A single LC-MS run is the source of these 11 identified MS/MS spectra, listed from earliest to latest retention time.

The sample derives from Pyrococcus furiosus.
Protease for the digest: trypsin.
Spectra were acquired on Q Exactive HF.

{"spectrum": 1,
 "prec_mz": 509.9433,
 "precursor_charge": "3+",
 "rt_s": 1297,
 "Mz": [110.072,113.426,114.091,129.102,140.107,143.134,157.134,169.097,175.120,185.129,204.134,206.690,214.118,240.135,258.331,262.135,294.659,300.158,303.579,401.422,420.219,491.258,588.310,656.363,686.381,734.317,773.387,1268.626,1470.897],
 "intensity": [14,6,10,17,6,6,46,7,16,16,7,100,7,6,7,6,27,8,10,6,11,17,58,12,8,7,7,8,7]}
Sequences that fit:
1. EKGIEVVNAPAASSR | 90%
Mass error: +1.8 ppm; Taxon: Pyrococcus furiosus; Order taken from the database: E1-V6, N8-A9, A12-S14
Assignments: y1 at 175.120 | b2-H2O at 240.135 | y6++ at 294.659 | internal-GIE at 300.158 | y4 at 420.219 | y5 at 491.258 | y6 at 588.310 | b6 at 656.363 | y8 at 773.387

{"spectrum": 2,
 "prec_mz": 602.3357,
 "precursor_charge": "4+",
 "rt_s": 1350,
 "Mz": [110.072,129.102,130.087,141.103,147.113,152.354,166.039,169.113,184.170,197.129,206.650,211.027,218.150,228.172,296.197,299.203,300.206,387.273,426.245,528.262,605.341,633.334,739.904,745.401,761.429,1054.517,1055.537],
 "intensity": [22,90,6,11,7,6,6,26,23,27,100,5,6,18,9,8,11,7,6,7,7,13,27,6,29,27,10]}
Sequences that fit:
1. VRDVYKPAPVVKPTDDLSHAAK | 90%
Mass error: +2.9 ppm; Taxon: Pyrococcus furiosus; Order taken from the database: V1-Y5, P7-K12, P13-S18, H19-A20
Assignments: imm(H) at 110.072 | y1-H2O at 129.102 | y1-NH3 at 130.087 | y1 at 147.113 | y2 at 218.150 | internal-PVV at 296.197 | y4 at 426.245 | a5 at 605.341 | b5 at 633.334 | b6 at 761.429 | y10 at 1054.517

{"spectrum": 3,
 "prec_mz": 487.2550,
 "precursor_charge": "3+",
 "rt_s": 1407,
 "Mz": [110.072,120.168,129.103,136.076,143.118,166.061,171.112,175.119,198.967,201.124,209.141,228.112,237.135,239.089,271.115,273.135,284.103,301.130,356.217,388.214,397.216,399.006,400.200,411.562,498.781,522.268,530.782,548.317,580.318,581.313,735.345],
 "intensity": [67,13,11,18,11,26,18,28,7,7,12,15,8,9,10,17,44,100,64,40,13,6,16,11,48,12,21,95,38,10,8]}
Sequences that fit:
1. YHVAVDISPM(+15.99)RR | 90%
Mass error: +2.1 ppm; Taxon: Pyrococcus furiosus; Order taken from the database: Y1-H2, A4-D6, I7-R11
Assignments: imm(H) at 110.072 | imm(Y) at 136.076 | internal-VA-CO at 143.118 | internal-VA at 171.112 | y1 at 175.119 | internal-IS at 201.124 | internal-HV-CO at 209.141 | internal-HV at 237.135 | a2 at 273.135 | b2 at 301.130 | y6-CH4SO++ at 356.217 | y6++ at 388.214 | b3 at 400.200 | y9-CH4SO++ at 498.781 | y9-NH3++ at 522.268 | y9++ at 530.782 | y10-CH4SO++ at 548.317 | y10++ at 580.318

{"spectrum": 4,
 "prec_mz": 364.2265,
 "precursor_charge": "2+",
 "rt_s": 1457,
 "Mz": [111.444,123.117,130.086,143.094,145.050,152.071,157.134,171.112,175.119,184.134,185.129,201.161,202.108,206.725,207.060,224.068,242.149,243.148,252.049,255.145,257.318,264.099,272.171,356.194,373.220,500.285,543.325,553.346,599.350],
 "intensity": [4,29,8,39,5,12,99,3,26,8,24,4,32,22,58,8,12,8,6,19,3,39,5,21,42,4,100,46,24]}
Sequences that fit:
1. AIGLPTR | 90%
Mass error: -0.5 ppm; Taxon: Pyrococcus furiosus; Order taken from the database: A1-I2, P5-T6
Assignments: a2 at 157.134 | internal-IG at 171.112 | y1 at 175.119 | b2 at 185.129 | b3 at 242.149 | y3-NH3 at 356.194 | y3 at 373.220 | y5 at 543.325

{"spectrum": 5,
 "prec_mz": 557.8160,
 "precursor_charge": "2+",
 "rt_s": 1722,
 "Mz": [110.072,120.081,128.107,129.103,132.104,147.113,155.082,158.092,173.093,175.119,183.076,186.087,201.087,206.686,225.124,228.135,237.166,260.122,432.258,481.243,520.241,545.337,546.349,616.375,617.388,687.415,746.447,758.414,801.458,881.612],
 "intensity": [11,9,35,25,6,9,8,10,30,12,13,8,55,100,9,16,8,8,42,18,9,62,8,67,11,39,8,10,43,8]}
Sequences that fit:
1. EALNAAISVAR | 99%
Mass error: +2.9 ppm; Taxon: Pyrococcus furiosus; Order taken from the database: E1-A2, S8-A10
Assignments: y1-NH3 at 158.092 | a2 at 173.093 | y1 at 175.119 | b2-H2O at 183.076 | internal-NA at 186.087 | b2 at 201.087 | internal-LN at 228.135 | y4 at 432.258 | b5-H2O at 481.243 | y5 at 545.337 | y6 at 616.375 | y7 at 687.415 | y8 at 801.458

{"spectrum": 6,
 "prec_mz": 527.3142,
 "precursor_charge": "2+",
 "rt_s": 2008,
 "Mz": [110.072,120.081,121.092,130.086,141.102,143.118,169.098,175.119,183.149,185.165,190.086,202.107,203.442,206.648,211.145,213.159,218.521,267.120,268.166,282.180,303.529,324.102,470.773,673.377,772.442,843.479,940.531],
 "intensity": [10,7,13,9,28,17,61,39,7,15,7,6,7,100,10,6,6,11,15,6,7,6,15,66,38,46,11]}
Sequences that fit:
1. IPAVFTIHR | 99%
Mass error: +0.7 ppm; Taxon: Pyrococcus furiosus; Order taken from the database: F5-H8
Assignments: imm(H) at 110.072 | imm(F) at 120.081 | internal-PA-CO at 141.102 | internal-PA at 169.098 | y1 at 175.119 | a2 at 183.149 | b2 at 211.145 | internal-PAV at 268.166 | b3 at 282.180 | y8++ at 470.773 | y5 at 673.377 | y6 at 772.442 | y7 at 843.479 | y8 at 940.531

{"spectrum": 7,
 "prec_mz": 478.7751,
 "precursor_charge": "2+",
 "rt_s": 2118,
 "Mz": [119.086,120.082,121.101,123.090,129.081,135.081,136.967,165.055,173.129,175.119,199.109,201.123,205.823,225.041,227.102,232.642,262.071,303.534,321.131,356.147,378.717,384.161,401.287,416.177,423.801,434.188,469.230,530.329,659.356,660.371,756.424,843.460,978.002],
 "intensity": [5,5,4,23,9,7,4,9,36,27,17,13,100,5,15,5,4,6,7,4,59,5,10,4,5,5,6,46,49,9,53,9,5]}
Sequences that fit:
1. ISPEELLR | 99%
Mass error: +1.9 ppm; Order taken from the database: P3-E4
Assignments: a2 at 173.129 | y1 at 175.119 | internal-PE-CO at 199.109 | b2 at 201.123 | internal-PE at 227.102 | internal-PEE at 356.147 | y6++ at 378.717 | y3 at 401.287 | internal-PEEL at 469.230 | y4 at 530.329 | y6 at 756.424 | y7 at 843.460

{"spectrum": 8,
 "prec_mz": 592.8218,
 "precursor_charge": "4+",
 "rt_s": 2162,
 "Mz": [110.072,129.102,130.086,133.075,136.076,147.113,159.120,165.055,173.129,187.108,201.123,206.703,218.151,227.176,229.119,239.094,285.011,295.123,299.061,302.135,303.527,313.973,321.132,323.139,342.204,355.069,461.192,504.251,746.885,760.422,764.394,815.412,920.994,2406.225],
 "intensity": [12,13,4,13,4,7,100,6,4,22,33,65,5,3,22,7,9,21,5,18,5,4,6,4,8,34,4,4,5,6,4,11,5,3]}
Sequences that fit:
1. SVDLILVTHAHGDHLGDVGTIAK | 90%
Mass error: +1.4 ppm; Taxon: Pyrococcus furiosus; Order taken from the database: S1-V2, L6-T8, H9-L15, G16-I21
Assignments: imm(H) at 110.072 | y1-H2O at 129.102 | y1-NH3 at 130.086 | y1 at 147.113 | b2 at 187.108 | y2-NH3 at 201.123 | y2 at 218.151 | b3 at 302.135 | internal-DLI at 342.204 | y8 at 760.422 | y15++ at 764.394 | y18++ at 920.994

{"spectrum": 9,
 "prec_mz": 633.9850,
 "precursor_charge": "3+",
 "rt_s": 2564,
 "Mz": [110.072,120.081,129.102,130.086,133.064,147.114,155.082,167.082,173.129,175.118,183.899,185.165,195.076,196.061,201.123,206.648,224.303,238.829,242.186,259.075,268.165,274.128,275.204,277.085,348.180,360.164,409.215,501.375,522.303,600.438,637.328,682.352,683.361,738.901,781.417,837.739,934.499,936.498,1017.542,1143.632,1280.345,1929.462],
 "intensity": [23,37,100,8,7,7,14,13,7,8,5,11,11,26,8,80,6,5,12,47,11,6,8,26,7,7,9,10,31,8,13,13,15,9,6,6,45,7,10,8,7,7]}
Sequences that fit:
1. EM(+15.99)FPGIKM(+15.99)PSIDIFSR | 90%
Mass error: +3.2 ppm; Taxon: Pyrococcus furiosus; Order taken from the database: E1-M2, P4-M8, P9-I11, F14-S15
Assignments: imm(F) at 120.081 | y1 at 175.118 | b2-H2O at 259.075 | internal-PGI at 268.165 | b2 at 277.085 | y3 at 409.215 | y4 at 522.303 | y5 at 637.328 | y13++ at 738.901 | y8 at 934.499 | y9-CH4SO at 1017.542

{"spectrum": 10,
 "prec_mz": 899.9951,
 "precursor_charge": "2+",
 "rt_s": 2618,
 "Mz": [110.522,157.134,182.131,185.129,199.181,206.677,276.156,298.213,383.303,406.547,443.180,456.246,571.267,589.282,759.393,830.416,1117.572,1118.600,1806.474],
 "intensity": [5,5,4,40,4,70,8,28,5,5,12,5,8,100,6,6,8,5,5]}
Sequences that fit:
1. IAIIDGVSSIAGIPSEEK | 90%
Mass error: +1.8 ppm; Taxon: Pyrococcus furiosus; Order taken from the database: I1-A2, I4-V7, S8-A11, G12-I13, P14-E16, E17-K18
Assignments: a2 at 157.134 | b2 at 185.129 | y2 at 276.156 | b3 at 298.213 | internal-PSEE at 443.180 | y5-H2O at 571.267 | y5 at 589.282 | y7 at 759.393 | y11 at 1117.572

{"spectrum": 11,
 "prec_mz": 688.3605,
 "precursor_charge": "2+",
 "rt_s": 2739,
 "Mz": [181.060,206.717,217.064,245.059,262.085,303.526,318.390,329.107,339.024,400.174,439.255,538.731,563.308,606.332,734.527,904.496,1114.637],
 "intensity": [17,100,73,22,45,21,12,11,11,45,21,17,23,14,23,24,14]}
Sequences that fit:
1. M(+15.99)NPLDIIIESSK | 90%
Mass error: -0.0 ppm; Taxon: Pyrococcus furiosus; Order taken from the database: M1-N2, P3-L4, D5-I7, I8-K12
Assignments: b2-NH3 at 245.059 | b2 at 262.085 | internal-PLDI at 439.255 | y5 at 563.308 | y11-NH3++ at 606.332 | y8 at 904.496 | y10 at 1114.637